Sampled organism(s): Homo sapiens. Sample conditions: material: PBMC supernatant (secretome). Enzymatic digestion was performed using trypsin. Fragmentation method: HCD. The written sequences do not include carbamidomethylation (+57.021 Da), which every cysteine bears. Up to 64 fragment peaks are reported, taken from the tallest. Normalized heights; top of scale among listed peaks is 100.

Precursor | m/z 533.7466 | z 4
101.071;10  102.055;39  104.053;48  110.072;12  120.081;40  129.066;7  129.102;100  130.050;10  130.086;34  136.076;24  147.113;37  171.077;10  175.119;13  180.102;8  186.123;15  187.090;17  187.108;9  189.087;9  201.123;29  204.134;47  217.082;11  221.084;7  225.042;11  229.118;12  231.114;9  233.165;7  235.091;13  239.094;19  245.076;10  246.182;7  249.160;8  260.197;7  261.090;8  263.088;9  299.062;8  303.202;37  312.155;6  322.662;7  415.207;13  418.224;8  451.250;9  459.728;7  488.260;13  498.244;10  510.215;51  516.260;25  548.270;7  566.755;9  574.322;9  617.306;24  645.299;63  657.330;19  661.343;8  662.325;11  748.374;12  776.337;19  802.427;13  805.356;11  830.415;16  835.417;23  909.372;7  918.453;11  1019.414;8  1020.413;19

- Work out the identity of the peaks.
  - 147.11: y1+
- 204.13: y2+
- 303.20: y3+
- 835.42: y8+
- 548.27: y10++
- 662.33: b5+
- 129.10: y1-H2O+
- 130.09: y1-NH3+
- 186.12: y2-H2O+
- 187.11: y2-NH3+
- 918.45: y9-CH4SO+
- 415.21: b3-NH3+
- 516.26: b4-NH3+
- 645.30: b5-NH3+
- 322.66: b5-H2O++
- 776.34: b6-NH3+
- 1019.41: b8-H2O+
- 1020.41: b8-NH3+
- 510.22: b8-H2O++
- 566.76: b9-H2O++
- 101.07: a1+
- 201.12: int. DL-CO
- 217.08: int. ED-CO
- 229.12: int. DL
- 245.08: int. ED
- 261.09: int. EM
- 102.06: E immonium
- 104.05: M immonium
- 120.08: F immonium

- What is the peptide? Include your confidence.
  QFRTEMEDLM(+15.99)SSKDDVGK (confidence 0.99)

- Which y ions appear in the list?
  y1, y2, y3, y8 and y10.

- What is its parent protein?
  Myosin-9 (MYH9, P35579), residues 1501 to 1518.

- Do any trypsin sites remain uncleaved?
  2 found, after R3 and K13.

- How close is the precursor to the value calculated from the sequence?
  Calculation gives m/z 533.7463, hence an error of +0.5 ppm.